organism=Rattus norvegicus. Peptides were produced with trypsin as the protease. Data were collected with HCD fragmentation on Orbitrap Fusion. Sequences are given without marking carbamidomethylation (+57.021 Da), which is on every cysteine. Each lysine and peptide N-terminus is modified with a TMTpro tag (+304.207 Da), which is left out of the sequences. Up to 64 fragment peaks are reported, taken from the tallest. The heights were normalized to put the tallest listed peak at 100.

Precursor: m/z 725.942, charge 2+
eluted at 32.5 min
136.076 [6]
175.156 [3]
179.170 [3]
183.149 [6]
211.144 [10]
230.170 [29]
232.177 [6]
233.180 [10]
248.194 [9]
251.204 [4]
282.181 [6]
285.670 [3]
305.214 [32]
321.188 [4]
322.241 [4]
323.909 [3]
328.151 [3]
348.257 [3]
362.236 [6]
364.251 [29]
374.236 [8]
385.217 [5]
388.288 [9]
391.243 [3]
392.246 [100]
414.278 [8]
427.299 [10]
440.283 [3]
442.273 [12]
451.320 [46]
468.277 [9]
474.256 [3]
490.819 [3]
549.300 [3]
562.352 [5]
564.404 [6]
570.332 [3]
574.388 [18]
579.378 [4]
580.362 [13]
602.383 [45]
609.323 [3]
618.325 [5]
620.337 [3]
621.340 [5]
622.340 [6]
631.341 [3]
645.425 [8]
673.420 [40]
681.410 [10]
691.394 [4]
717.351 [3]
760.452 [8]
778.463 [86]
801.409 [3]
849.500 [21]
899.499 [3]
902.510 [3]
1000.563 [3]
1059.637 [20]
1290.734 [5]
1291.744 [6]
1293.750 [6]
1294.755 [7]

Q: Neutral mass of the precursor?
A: Neutral mass: 1449.869 Da; formula: (m/z − 1.00728) × 2.

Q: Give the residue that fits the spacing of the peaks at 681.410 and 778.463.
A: Difference 97.053, in line with proline (P) (residue mass 97.053).

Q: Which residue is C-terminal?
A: K, lysine.

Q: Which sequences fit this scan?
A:
1. SPLAPTEK (prob. 99%)

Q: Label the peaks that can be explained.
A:
ion	m/z
int PL-CO	183.149
int PL	211.144
int PLA	282.181
tag ion	305.214
int PTE	328.151
a1	364.251
b1	392.246
y1	451.320
y2-H2O	562.352
a3	574.388
y2	580.362
b3	602.383
int PLAPTE	609.323
a4	645.425
b4	673.420
y3	681.410
y4-H2O	760.452
y4	778.463
y5	849.500
b7	1000.563
y7	1059.637

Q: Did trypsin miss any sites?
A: No missed cleavages.

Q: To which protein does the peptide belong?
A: Lysophosphatidylglycerol acyltransferase 1 (Lpgat1, F1LTX8), residues 22 to 29.

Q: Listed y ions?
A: y1, y2, y3, y4, y5 and y7.

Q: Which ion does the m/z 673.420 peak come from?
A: m/z 673.420 corresponds to b4, i.e. the first 4 residues (SPLA), charge 1+.